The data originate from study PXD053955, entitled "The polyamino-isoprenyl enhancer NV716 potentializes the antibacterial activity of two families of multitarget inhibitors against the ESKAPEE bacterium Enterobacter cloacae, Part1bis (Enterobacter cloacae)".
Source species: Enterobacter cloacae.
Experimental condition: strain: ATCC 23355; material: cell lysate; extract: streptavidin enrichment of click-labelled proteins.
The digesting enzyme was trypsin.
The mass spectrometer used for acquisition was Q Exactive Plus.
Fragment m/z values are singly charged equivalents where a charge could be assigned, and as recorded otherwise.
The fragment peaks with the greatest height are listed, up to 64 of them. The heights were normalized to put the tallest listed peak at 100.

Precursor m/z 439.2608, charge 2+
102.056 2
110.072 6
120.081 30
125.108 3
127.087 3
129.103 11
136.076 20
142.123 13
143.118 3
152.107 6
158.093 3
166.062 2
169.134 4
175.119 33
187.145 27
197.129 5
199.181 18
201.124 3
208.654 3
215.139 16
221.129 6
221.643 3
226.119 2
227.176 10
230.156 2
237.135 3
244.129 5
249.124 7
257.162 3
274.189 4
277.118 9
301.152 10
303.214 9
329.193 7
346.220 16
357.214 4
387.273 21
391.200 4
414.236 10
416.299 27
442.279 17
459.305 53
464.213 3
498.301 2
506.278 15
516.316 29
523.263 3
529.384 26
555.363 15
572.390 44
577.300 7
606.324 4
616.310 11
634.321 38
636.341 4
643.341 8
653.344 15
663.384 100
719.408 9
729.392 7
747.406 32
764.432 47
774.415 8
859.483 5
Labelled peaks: {"102.056": "immonium E", "120.081": "immonium F", "158.093": "y1-17", "175.119": "y1", "187.145": "a2", "197.129": "b2-18", "215.139": "b2", "221.129": "internal TF-28", "249.124": "internal TF", "257.162": "y2-17", "274.189": "y2", "277.118": "internal FE", "387.273": "y3", "498.301": "y4-18", "516.316": "y4", "663.384": "y5", "747.406": "y6-17", "764.432": "y6"}
Interpretation: LTFEIVR
Confidence in the match: very high
Modified residues: none; Molecular formula: C41H68N10O11; Calculated monoisotopic mass: 876.5069 Da; Precursor mass error: +0.2 ppm; Intensity explained: 43%; Backbone bonds with an ion: 6 of 6; Residues the ladder does not order: none